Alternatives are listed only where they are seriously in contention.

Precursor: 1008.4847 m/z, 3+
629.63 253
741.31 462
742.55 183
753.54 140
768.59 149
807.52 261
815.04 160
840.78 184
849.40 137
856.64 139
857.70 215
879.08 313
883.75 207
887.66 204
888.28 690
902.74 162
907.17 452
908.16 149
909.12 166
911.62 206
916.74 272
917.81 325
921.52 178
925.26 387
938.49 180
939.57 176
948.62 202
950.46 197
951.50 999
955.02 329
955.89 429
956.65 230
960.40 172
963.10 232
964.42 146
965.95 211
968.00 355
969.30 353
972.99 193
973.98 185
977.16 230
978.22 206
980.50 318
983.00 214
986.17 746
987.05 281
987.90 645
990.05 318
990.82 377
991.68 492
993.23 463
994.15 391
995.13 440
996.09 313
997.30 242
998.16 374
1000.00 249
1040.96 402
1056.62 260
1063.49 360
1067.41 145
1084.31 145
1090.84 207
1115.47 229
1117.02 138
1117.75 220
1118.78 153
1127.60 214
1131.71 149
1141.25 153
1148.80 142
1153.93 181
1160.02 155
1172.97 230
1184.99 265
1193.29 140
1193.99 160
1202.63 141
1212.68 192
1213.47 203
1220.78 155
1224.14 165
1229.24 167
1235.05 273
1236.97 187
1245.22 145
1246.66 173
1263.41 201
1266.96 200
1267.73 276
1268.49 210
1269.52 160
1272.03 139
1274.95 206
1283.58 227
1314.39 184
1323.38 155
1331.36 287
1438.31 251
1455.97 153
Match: not identified
Measured neutral mass: 3022.432 Da

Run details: Origin (species): Mus musculus. Sample details: strain: 4T1; material: extracellular vesicles; treatment: paclitaxel; time: 72 h; medium: EV-depleted medium with 5% FBS. MS used: LTQ Orbitrap Elite. Fragment m/z values are accurate only to about 0.5.